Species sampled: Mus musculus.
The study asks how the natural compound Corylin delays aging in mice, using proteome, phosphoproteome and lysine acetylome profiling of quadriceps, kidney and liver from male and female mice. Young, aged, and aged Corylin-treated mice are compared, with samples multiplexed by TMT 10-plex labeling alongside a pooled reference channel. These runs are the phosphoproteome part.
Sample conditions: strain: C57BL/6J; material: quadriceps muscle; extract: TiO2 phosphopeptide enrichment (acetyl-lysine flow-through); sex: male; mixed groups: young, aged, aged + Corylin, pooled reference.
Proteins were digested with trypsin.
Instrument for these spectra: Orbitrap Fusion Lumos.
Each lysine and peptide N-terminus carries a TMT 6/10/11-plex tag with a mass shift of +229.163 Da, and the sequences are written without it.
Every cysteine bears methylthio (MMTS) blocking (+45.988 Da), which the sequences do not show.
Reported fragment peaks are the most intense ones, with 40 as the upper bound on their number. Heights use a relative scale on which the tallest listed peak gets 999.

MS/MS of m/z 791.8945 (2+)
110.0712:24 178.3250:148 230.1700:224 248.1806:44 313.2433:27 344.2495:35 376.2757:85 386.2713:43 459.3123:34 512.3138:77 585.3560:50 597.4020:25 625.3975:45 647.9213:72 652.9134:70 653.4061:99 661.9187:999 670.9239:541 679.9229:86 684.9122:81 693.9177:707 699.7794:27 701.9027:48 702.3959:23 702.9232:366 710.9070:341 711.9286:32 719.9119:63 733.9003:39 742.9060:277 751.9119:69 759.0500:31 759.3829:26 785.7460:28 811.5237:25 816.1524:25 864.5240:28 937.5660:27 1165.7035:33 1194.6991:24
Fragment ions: 376.2757 = y1 +K, 386.2713 = b1 +R, 459.3123 = y2-CH4SO, 512.3138 = b3-H3PO4, 625.3975 = b4-H3PO4, 742.9060 = parent-H3PO4++, 230.1700 = tag ion
Candidates:
1. RGS[+79.9663]LLGS[+79.9663]M[+15.9949]K (very likely)
Modifications: phosphorylation on S3, phosphorylation on S7 and oxidation on M8 | Formula: C55[13C]8H115N15[15N]2O23P2S | Precursor error: -0.8 ppm | Intensity explained: 16% | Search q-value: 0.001 | Source protein: Junctophilin-1 (Jph1, Q9ET80) | Protein's organism: Mus musculus | Measured neutral mass: 1581.774 Da